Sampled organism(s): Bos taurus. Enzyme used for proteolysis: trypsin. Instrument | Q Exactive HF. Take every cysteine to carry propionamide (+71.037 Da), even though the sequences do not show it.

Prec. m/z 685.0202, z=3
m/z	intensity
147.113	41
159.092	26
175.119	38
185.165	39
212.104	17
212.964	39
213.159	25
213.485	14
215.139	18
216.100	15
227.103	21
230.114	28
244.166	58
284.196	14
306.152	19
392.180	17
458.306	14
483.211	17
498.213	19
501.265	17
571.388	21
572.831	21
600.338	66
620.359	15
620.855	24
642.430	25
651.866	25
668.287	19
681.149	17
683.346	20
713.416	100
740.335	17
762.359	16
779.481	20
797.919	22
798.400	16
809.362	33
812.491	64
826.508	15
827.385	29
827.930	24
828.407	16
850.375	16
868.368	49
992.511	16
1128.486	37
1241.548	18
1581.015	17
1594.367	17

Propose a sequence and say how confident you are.
* EPAPETADGPYLVIVEQPK, 0.99

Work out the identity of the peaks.
| m/z | ion |
|---|---|
| 713.416 | y6 |
| 600.338 | y5 |
| 812.491 | y7 |
| 244.166 | y2 |
| 868.368 | b9 |
| 147.113 | y1 |
| 1128.486 | b11 |
| 227.103 | b2 |
| 501.265 | y4 |

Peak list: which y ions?
y1, y2, y4, y5, y6 and y7.

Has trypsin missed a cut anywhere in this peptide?
It has none.

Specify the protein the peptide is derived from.
Nuclear factor NF-kappa-B p100 subunit (NFKB2, A0AAA9T421), residues 29 to 47.

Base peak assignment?
It is y6 at m/z 713.416: the last 6 residues (IVEQPK), charge 1+.